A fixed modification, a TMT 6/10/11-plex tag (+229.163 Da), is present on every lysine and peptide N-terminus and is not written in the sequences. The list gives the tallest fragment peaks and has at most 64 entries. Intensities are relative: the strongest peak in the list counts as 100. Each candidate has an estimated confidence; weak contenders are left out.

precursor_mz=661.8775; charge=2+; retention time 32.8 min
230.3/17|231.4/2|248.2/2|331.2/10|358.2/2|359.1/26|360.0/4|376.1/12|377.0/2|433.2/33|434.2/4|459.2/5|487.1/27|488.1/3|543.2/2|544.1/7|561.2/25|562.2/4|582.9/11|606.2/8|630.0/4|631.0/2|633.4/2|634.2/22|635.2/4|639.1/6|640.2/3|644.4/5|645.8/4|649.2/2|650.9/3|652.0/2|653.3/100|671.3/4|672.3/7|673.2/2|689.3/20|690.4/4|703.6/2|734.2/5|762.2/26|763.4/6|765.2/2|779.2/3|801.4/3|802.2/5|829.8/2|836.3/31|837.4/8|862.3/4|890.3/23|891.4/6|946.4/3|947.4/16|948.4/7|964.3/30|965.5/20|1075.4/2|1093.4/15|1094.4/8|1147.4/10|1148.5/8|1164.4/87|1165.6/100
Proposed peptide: EQFQQGK [firm]
PTMs: only the fixed ones | Error: +0.6 ppm | Bonds covered: 6 of 6 | Source protein: Small ribosomal subunit protein eS8 (RPS8, P62241) | Position in protein: 164-170 | Taxon: Homo sapiens | Peptide ends: one end was not made by the enzyme | Order not fixed by the main ion series: none
Labelled peaks:
* 331.2 = a1
* 359.1 = b1
* 360.0 = b1 isotope
* 376.1 = y1
* 377.0 = y1 isotope
* 433.2 = y2
* 434.2 = y2 isotope
* 459.2 = a2
* 487.1 = b2
* 488.1 = b2 isotope
* 543.2 = y3-H2O
* 544.1 = y3-NH3
* 561.2 = y3
* 562.2 = y3 isotope
* 606.2 = a3
* 634.2 = b3
* 635.2 = b3 isotope
* 671.3 = y4-H2O
* 672.3 = y4-NH3
* 673.2 = y4-NH3 isotope
* 689.3 = y4
* 690.4 = y4 isotope
* 734.2 = a4
* 762.2 = b4
* 763.4 = b4 isotope
* 836.3 = y5
* 837.4 = y5 isotope
* 862.3 = a5
* 890.3 = b5
* 891.4 = b5 isotope
* 946.4 = y6-H2O
* 947.4 = b6
* 948.4 = b6 isotope
* 964.3 = y6
* 965.5 = y6 isotope

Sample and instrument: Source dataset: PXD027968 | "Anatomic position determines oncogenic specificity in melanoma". Origin (species): Homo sapiens. Proteins were digested with trypsin. The mass spectrometer used was Orbitrap Fusion Lumos, with CID as the fragmentation method. MS2 resolution: low (0.5 m/z tolerance).